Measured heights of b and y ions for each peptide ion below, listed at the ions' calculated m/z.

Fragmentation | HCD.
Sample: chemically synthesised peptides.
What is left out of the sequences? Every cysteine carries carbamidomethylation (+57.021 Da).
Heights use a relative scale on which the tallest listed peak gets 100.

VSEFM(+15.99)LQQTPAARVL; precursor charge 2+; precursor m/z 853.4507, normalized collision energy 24
626.398[100] (y6)
727.446[39] (y7)
855.505[34] (y8)
983.563[30] (y9)
738.369[21] (b13++)
1096.647[21] (y10)
387.271[20] (y3)
787.903[20] (b14++)
1080.503[17] (b9)
851.397[14] (b7)
695.879[13] (y12++)
723.338[13] (b6)
458.309[12] (y4)
610.254[12] (b5)
979.455[10] (b8)
1243.683[9] (y11)
316.150[7] (b3)
463.219[5] (b4)
760.401[5] (y13++)
803.917[5] (y14++)
529.346[4] (y5)
1390.751[4] (y12)
187.108[3] (b2)
622.345[3] (y11++)
1319.630[3] (b12)
231.170[2] (y2)
1248.593[2] (b11)

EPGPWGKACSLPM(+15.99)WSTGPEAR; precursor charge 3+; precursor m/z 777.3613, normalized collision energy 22
574.264[100] (y10++)
1147.520[30] (y10)
717.353[14] (y7)
903.432[13] (y8)
1183.556[11] (b11)
630.321[9] (y6)
529.273[8] (y5)
1052.491[8] (y19++)
592.282[5] (b11++)
882.414[4] (y16++)
246.156[3] (y2)
630.806[3] (y11++)
714.326[3] (b13++)
1050.467[3] (y9)
807.366[2] (b14++)
850.882[2] (b15++)
901.405[2] (b16++)
452.220[1] (y8++)
640.808[1] (b12++)
1023.980[1] (y18++)

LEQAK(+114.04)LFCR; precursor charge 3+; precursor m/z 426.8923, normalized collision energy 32
482.218[100] (y3)
595.302[98] (y4)
335.150[34] (y2)
243.134[18] (b2)
175.119[16] (y1)
908.477[14] (y6)
837.440[12] (y5)
371.193[11] (b3)
442.230[10] (b4)
419.224[4] (y5++)
684.367[3] (b5)
241.613[2] (y3++)
454.742[2] (y6++)